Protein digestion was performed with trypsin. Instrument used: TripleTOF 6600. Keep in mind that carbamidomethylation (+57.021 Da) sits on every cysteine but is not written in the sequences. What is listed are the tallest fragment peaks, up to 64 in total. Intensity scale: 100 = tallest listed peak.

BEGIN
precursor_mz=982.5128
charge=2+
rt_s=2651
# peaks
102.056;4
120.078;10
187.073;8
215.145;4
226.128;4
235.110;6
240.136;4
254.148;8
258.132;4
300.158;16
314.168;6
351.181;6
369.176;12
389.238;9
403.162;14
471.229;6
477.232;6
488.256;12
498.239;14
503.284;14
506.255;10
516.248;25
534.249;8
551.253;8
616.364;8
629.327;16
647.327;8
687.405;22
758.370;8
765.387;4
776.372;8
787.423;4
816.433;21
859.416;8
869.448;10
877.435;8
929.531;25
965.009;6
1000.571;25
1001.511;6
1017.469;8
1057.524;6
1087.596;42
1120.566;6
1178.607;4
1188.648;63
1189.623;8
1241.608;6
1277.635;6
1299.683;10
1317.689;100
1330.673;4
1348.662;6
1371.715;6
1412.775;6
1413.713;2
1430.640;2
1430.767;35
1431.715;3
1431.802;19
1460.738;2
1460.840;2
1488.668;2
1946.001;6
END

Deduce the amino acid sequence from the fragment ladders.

Since the precursor at m/z 982.5128 has charge 2+, its neutral mass is 1963.011 Da.

y ladder, starting at 19.018 for water plus a proton, read from the C-terminus:
y(n) 389.238: +370.220 = a gap, not read here
y(n) 503.284: +114.046 = N
y(n) 616.364: +113.080 = L/I
y(n) 687.405: +71.041 = A
y(n) 816.433: +129.028 = E
y(n) 929.531: +113.098 = L/I
y(n) 1000.571: +71.040 = A
y(n) 1087.596: +87.025 = S
y(n) 1188.648: +101.052 = T
y(n) 1317.689: +129.041 = E
y(n) 1430.767: +113.078 = L/I
Delta (MH+ - last y): 533.25 = a gap, not read here

b series, N-terminal residue first, counted from a proton (1.007):
b(n) 187.073: +186.066 = a gap consistent with W, or A + D, or E + G
b(n) 300.158: +113.085 = L/I
b(n) 534.249: +234.091 = a gap consistent with A + Y, or F + S
b(n) 647.327: +113.078 = L/I
b(n) 776.372: +129.045 = E
b(n) 877.435: +101.063 = T
b(n) 1277.635: +400.200 = a gap, not read here
b(n) 1348.662: +71.027 = A

That gives [gap 186.066]L[gap 234.091]LETSALEALN[gap 370.220]; these steps do not settle the rest. Mass does not tell L from I, so L stands for either.

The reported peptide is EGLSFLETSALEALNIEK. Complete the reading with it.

The gap of 186.066 is EG, calculated 186.064.
The gap of 234.091 is SF, calculated 234.100.
The gap of 370.220 is IEK, calculated 370.222.
Calculated mass 1963.015 Da; observed 1963.011 Da.

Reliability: secure
Fragment annotation:
* 102.056 = a1
* 120.078 = immonium F
* 187.073 = b2
* 235.110 = internal SF
* 300.158 = b3
* 369.176 = b4-H2O
* 389.238 = y3
* 477.232 = internal SFLE
* 503.284 = y4
* 516.248 = b5-H2O
* 534.249 = b5
* 616.364 = y5
* 629.327 = b6-H2O
* 647.327 = b6
* 687.405 = y6
* 758.370 = b7-H2O
* 776.372 = b7
* 816.433 = y7
* 859.416 = b8-H2O
* 877.435 = b8
* 929.531 = y8
* 1000.571 = y9
* 1017.469 = b10-H2O
* 1087.596 = y10
* 1188.648 = y11
* 1277.635 = b12
* 1299.683 = y12-H2O
* 1317.689 = y12
* 1330.673 = b13-H2O
* 1348.662 = b13
* 1412.775 = y13-H2O
* 1430.767 = y13